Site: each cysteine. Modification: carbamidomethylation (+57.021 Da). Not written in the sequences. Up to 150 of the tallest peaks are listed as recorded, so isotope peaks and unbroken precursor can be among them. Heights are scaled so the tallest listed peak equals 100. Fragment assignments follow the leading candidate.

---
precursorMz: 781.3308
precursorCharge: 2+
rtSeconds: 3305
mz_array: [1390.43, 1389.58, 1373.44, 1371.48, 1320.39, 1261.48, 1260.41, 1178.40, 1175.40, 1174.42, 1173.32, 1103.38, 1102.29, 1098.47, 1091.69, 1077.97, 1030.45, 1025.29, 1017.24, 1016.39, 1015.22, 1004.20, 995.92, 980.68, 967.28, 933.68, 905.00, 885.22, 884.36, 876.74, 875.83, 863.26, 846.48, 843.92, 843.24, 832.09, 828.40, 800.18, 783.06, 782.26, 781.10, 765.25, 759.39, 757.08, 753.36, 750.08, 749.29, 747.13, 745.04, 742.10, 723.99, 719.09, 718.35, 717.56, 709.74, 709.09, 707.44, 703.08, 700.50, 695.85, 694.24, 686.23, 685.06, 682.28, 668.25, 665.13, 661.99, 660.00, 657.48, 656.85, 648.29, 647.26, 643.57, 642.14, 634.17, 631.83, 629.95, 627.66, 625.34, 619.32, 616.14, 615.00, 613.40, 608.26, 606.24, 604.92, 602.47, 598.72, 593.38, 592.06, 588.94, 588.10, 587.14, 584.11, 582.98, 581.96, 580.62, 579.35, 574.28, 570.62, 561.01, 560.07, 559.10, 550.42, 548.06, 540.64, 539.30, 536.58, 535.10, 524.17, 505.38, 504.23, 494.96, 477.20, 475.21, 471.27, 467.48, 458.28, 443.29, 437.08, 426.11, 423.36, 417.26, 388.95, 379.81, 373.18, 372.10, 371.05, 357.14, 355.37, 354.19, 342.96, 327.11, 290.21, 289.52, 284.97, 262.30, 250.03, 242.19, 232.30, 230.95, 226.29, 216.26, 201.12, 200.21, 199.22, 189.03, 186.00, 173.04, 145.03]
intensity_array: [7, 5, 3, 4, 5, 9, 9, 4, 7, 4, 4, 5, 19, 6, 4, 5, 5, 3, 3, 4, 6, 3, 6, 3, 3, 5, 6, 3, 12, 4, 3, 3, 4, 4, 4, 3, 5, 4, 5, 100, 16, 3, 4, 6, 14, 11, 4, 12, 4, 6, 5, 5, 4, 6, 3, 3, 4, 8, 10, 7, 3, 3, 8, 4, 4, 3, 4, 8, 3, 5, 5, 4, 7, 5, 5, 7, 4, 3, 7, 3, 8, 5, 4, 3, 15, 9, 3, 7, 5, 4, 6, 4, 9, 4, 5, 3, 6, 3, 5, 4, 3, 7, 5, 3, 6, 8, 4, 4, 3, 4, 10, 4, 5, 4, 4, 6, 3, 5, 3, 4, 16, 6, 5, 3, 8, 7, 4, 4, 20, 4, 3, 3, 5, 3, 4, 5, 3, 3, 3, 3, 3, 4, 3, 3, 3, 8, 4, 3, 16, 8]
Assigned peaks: a2 at 145.03 | b2 at 173.04 | b4-H2O at 371.05 | y10^2 at 587.14 | y5 at 606.24 | y6 at 753.36 | y7 at 884.36 | y7+i at 885.22 | y8 at 1015.22 | y8+i at 1016.39 | y9 at 1102.29 | y9+i at 1103.38 | y11 at 1260.41 | y12-H2O at 1371.48 | y12 at 1389.58
Assignment: TAESASMMFTDQDK (0.99)
Modified residues: none
Precursor mass error: +2.2 ppm
Explained intensity: 15%
Bonds covered: 8 of 13
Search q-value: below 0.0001
Source protein: Pyridine nucleotide-disulfide oxidoreductase (HMPREF0389_01201, D6GSW4)
Residues: 553-566
Organism: Filifactor alocis
Stretches of unproven order: T1-A2, T10-K14

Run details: The analysed material came from Filifactor alocis. Plate-grown cells (FAA, anaerobic, 3 days) suspended in PBS, digested with PreOmics iST kit; nano-LC C18 (EASY-Spray) 110 min gradient, Orbitrap Fusion DDA, HCD ion trap MS/MS; pooled reference sample for Progenesis label-free quantification. Experimental condition: material: cells; medium: fastidious anaerobe agar; time: 3 days; extract: tryptic digest (PreOmics iST). The digestion used trypsin. Instrument: Orbitrap Fusion, HCD. Low-resolution MS/MS; allow 0.5 m/z on fragment masses.